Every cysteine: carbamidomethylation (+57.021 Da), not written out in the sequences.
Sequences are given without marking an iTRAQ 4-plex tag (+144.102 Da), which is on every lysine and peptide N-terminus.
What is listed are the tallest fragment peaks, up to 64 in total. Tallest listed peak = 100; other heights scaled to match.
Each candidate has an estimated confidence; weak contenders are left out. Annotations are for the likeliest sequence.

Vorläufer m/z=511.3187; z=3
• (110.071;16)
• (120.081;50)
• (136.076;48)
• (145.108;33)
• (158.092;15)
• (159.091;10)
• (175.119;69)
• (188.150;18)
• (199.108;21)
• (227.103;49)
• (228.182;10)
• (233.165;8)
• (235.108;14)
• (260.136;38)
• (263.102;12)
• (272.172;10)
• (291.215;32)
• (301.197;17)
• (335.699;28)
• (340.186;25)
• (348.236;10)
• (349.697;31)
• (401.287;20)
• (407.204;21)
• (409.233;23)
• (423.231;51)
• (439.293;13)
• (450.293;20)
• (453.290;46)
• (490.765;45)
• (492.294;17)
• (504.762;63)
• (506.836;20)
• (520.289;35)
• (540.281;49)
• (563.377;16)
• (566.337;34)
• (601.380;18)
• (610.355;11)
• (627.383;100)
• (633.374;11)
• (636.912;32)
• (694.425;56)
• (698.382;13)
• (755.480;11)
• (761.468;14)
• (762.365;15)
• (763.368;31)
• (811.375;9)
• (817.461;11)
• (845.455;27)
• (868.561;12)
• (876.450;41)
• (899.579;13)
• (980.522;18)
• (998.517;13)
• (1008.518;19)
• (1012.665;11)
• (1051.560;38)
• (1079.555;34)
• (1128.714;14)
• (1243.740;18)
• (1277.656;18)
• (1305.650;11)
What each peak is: 175.119 y1; 401.287 y3; 627.383 y5; 899.579 y6; 450.293 y6^2; 1012.665 y7; 506.836 y7^2; 563.377 y8^2; 636.912 y9^2; 260.136 b1; 407.204 b2; 520.289 b3; 633.374 b4; 453.290 b5^2; 566.337 b7^2; 158.092 y1-17; 610.355 y5-17; 492.294 a3; 340.186 int PEL; 120.081 immonium F; 145.108 cleaved tag
Sequence: DFLLKPELLR (high, 99%)
Mass error: -2.3 ppm
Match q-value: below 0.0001
Measured neutral mass: 1530.934 Da

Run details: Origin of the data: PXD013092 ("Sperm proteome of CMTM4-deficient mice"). Source species: Mus musculus. The sample: material: sperm; itraq mix: Cmtm4 knockout and wild type. The sample was digested using trypsin. For these measurements the instrument was Q Exactive.